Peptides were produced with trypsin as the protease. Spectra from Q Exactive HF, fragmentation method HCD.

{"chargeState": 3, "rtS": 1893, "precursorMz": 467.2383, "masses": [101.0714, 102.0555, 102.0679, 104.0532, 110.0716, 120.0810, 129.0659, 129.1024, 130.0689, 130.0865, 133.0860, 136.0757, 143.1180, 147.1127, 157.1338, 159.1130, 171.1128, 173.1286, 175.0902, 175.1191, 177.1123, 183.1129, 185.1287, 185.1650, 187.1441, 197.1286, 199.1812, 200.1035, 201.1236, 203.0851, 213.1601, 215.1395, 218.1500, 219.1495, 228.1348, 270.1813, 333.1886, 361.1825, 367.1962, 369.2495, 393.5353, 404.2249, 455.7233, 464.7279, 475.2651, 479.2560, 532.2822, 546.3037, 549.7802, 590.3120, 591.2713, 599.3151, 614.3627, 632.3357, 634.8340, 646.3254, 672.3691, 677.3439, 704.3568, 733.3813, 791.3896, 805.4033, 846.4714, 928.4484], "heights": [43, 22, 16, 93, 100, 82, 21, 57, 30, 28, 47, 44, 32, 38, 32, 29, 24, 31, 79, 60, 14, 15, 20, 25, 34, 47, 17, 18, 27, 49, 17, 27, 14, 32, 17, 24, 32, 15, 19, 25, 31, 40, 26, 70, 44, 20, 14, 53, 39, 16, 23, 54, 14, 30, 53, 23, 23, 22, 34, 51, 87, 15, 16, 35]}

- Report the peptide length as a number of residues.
  13 residues.

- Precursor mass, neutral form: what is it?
  Computed: 1398.693 Da. Method: (m/z − 1.00728) × 3.

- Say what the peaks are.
  110.07 imm(H), 104.05 imm(M), 791.39 y7, 175.09 a2, 464.73 y8^2, 175.12 y1, 599.32 y11^2, 634.83 y12^2, 203.09 b2, 549.78 y10^2, 928.45 y8, 704.36 y6, 455.72 y8-H2O^2, 270.18 VGL internal, 591.27 y5, 102.06 imm(E), 228.13 AVG internal, 590.31 y11-H2O^2, 361.18 y3

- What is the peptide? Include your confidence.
  MAVGLHSLTEGER [99%]

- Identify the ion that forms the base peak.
  That peak, m/z 110.0716, is imm(H): the immonium ion of histidine.

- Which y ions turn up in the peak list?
  y1, y3, y5, y6, y7, y8, y10, y11 and y12.